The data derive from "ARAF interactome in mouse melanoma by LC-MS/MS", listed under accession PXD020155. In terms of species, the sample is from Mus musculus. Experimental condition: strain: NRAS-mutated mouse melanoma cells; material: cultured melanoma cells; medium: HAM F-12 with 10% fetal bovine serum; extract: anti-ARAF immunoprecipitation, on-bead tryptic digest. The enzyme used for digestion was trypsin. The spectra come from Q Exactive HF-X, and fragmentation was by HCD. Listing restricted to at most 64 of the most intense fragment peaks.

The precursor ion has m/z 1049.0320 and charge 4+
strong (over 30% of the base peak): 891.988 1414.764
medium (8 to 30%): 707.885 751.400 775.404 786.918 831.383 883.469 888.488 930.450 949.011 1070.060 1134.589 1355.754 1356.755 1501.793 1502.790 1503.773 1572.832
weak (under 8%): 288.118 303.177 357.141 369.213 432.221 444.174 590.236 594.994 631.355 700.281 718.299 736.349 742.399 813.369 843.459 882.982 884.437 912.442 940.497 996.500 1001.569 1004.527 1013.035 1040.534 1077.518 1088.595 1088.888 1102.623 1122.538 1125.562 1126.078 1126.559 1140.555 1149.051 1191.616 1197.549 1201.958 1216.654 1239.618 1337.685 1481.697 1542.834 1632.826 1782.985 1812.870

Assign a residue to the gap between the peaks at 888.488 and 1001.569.
The residue mass of leucine or isoleucine (L/I) is 113.084, which matches the gap of 113.081.

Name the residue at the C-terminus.
Arginine, i.e. R.

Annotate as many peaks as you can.
303.18 y2 +QR, 432.22 y3 +E, 631.36 y5 +AK, 775.40 y7 +GS, 888.49 y8 +L, 1001.57 y9 +L, 1102.62 y10 +T, 1216.65 y11 +N, 1414.76 y13 +PT, 707.89 y13^2+, 1501.79 y14 +S, 751.40 y14^2+, 1572.83 y15 +A, 786.92 y15^2+, 843.46 y16^2+ +L, 891.99 y17^2+ +P, 594.99 y17^3+, 949.01 y18^2+ +N, 1013.04 y19^2+ +Q, 1070.06 y20^2+ +N, 1134.59 y21^2+ +E, 1201.96 y33^3+, 288.12 b3 +ADT, 590.24 b6 +SSQ, 718.30 b8 +GA, 831.38 b9 +L, 930.45 b10 +V, 1077.52 b11 +F, 1812.87 b17, 1149.05 b21^2+, 742.40 y14-18^2+, 882.98 y17-18^2+, 883.47 y17-17^2+, 940.50 y18-17^2+, 1004.53 y19-17^2+, 357.14 b4-18, 444.17 b5-18, 813.37 b9-18, 912.44 b10-18, 1197.55 b22-17^2+, 369.21 PLAS internal, 1502.79 y14 isotope

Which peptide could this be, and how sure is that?
ADTSSQGALVFLSKDYEIENQNPLASPTNTLLGSAKEQR (almost certain, 99%)

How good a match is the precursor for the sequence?
m/z calculated: 1049.0304. Resulting error: +1.5 ppm.

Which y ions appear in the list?
y2, y3, y5, y7, y8, y9, y10, y11, y13, y14, y15, y16, y17, y18, y19, y20, y21 and y33.